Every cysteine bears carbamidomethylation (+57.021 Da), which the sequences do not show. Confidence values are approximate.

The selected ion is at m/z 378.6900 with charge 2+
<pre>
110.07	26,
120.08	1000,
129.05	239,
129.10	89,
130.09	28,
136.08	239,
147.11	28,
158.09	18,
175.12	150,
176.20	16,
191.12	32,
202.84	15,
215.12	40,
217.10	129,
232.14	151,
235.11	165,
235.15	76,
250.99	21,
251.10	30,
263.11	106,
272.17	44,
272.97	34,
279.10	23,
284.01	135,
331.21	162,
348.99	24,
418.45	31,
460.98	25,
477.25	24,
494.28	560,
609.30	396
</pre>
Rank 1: FDYVGR
Posterior probability: 99%
Modifications: none | Formula: C35H49N9O10 | Calculated mass: 755.3602 Da | Precursor error: +6.9 ppm | Residues whose order the peaks leave open: none
Peak annotations: 120.08 is F immonium, 494.28 is y4, 609.30 is y5, 136.08 is Y immonium, 235.11 is a2, 331.21 is y3, 232.14 is y2, 175.12 is y1, 263.11 is b2, 215.12 is y2-NH3, 251.10 is internal DY-CO, 477.25 is y4-NH3, 279.10 is internal DY, 158.09 is y1-NH3

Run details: Biological source: Homo sapiens. Cleaved with trypsin. Fragmentation = HCD.